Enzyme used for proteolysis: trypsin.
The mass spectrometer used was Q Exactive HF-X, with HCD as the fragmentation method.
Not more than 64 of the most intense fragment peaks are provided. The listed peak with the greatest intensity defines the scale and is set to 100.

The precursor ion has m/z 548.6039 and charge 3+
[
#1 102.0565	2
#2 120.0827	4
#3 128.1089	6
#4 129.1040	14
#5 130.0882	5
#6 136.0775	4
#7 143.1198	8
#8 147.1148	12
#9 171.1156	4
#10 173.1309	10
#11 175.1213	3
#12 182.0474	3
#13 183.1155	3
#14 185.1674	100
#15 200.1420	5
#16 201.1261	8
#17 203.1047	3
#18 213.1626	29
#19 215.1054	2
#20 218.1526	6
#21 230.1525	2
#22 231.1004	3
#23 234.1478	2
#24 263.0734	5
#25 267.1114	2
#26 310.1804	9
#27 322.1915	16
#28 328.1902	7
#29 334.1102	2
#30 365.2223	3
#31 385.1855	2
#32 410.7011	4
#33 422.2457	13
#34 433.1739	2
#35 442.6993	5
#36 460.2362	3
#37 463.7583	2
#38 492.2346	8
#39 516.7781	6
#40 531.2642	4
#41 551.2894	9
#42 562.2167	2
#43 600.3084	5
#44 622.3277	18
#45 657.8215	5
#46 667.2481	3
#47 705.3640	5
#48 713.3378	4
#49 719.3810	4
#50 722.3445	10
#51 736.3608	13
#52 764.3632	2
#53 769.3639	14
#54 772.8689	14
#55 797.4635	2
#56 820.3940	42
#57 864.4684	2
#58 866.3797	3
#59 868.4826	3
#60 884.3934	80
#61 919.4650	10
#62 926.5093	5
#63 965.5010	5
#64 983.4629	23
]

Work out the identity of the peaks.
147.1148 [y1]; 310.1804 [y2]; 736.3608 [y6]; 965.5010 [y8]; 600.3084 [y10++]; 657.8215 [y11++]; 722.3445 [y12++]; 772.8689 [y13++]; 201.1261 [b2]; 129.1040 [y1-H2O]; 130.0882 [y1-NH3]; 713.3378 [y12-H2O++]; 764.3632 [y13-NH3++]; 183.1155 [b2-H2O]; 173.1309 [a2]; 102.0565 [immonium E]; 120.0827 [immonium F]; 136.0775 [immonium Y]

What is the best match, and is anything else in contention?
VTEDSFTKPEAEYK
Match probability: 0.99
Also possible: nothing close
Looks chimeric with: IVDM[+15.9949]AEGFAK (2+), giving 213.1626 [b2]; 218.1526 [y2]; 328.1902 [b3]; 365.2223 [y3]; 422.2457 [y4]; 551.2894 [y5]; 622.3277 [y6]; 769.3639 [y7]; 884.3934 [y8]; 983.4629 [y9]